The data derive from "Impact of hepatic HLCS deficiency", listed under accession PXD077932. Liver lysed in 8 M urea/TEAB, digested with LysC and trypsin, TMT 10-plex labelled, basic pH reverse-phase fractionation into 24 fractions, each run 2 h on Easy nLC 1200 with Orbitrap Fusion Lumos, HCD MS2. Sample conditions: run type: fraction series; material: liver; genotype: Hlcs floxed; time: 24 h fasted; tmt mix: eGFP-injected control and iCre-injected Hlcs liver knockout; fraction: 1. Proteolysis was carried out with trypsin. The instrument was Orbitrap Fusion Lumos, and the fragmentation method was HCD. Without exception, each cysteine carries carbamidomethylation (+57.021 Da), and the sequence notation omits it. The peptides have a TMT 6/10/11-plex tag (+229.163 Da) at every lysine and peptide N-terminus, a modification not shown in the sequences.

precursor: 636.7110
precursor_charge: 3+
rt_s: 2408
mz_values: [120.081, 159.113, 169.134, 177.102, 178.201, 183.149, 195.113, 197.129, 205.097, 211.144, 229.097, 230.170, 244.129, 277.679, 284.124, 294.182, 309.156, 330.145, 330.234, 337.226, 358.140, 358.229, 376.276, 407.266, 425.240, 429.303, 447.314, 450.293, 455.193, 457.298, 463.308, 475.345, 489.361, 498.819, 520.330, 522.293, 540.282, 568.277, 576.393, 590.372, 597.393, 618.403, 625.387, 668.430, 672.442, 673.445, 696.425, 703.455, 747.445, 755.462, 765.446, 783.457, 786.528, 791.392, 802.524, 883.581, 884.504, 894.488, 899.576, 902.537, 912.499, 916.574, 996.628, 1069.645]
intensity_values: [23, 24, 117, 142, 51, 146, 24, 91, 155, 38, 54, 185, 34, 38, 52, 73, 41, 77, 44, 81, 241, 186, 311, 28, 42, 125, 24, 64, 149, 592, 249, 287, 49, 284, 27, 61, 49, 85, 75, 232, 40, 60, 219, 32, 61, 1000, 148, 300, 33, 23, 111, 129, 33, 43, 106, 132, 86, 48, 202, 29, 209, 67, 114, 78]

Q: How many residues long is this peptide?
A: Number of residues: 15.

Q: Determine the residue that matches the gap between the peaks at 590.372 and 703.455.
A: The interval measures 113.083 and matches leucine or isoleucine (L/I), residue mass 113.084.

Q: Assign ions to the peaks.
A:
m/z 376.276: y1 +K
m/z 475.345: y2 +V
m/z 590.372: y3 +D
m/z 703.455: y4 +L
m/z 802.524: y5 +V
m/z 899.576: y6 +P
m/z 450.293: y6(2+)
m/z 996.628: y7 +P
m/z 498.819: y7(2+)
m/z 358.229: b2 +GA
m/z 457.298: b3 +V
m/z 625.387: b5 +PA
m/z 696.425: b6 +A
m/z 783.457: b7 +S
m/z 912.499: b8 +E
m/z 765.446: b7-H2O
m/z 894.488: b8-H2O
m/z 330.234: a2
m/z 429.303: a3
m/z 597.393: a5
m/z 668.430: a6
m/z 755.462: a7
m/z 884.504: a8
m/z 169.134: internal-VP-CO
m/z 195.113: internal-PP
m/z 197.129: internal-VP
m/z 294.182: internal-PPV
m/z 407.266: internal-PPVL
m/z 425.240: internal-PVLD
m/z 522.293: internal-PPVLD
m/z 230.170: intact tag

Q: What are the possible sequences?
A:
1) GAVPAASEPPVLDVK [firm]